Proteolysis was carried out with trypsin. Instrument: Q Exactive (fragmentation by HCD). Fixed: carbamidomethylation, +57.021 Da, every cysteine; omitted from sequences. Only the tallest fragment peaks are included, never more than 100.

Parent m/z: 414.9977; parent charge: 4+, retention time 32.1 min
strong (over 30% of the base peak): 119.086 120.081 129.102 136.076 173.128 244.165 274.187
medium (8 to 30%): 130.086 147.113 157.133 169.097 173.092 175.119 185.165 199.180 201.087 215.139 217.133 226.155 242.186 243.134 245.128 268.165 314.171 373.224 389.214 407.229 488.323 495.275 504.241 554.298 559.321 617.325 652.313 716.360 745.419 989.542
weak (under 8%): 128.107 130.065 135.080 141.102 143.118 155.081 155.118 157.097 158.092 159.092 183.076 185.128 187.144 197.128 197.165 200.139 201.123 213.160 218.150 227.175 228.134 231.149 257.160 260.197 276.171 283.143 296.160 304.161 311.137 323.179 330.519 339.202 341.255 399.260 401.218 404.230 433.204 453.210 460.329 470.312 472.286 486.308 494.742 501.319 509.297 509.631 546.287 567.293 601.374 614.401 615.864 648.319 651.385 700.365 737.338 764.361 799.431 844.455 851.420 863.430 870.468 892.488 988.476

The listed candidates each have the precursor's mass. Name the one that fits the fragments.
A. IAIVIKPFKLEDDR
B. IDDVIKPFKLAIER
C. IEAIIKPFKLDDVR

C, namely IEAIIKPFKLDDVR. Series b and y, matched ions: 2 for A, 3 for B and 15 for C.

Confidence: secure, 99%
Fragment matches:
  274.187 y(2)
  120.081 immonium F
  617.325 y(5)
  215.139 a(2)
  989.542 y(8)
  175.119 y(1)
  495.275 y(8)(2+)
  504.241 y(4)
  243.134 b(2)
  314.171 b(3)
  745.419 y(6)
  373.224 int. KPF
  389.214 y(3)
  559.321 y(9)(2+)
  716.360 int. PFKLDD
  892.488 y(7)
  615.864 y(10)(2+)
  472.286 y(12)(3+)
  257.160 y(2)-17
  501.319 int. KPFK
  296.160 b(3)-18
  330.519 y(8)(3+)
  158.092 y(1)-17
  486.308 int. IKPF
Apparently also in the isolation window: VLPAVAM(+15.99)LEER [z=3] - b(2) 213.160, y(2) 304.161, y(3) 433.204, y(4) 546.287, y(6) 764.361, y(7) 863.430